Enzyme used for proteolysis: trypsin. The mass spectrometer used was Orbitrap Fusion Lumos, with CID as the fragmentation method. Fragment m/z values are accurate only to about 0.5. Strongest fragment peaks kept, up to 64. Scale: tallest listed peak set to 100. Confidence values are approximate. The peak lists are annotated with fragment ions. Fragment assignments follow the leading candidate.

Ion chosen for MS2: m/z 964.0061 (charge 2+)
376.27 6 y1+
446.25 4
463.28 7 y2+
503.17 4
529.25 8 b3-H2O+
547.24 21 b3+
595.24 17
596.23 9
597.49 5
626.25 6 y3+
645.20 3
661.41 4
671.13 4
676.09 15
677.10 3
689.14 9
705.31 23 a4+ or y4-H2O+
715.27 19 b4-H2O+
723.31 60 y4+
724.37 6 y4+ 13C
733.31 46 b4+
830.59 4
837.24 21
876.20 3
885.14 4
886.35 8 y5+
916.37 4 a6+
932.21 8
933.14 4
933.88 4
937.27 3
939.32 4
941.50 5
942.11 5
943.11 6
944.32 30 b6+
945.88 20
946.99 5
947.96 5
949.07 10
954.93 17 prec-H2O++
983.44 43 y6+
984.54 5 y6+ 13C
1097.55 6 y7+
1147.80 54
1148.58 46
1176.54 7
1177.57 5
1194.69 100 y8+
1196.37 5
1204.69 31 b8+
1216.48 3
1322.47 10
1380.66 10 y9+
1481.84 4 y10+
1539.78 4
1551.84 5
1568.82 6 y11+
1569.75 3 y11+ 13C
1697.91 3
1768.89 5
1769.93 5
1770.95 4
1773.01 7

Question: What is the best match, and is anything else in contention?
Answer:
1. [+229.1629]-ESTWPNPYPYSK[+229.1629], 0.99

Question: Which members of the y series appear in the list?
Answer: y1, y2, y3, y4, y5, y6, y7, y8, y9, y10 and y11.

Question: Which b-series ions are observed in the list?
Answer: b3, b4, b6 and b8.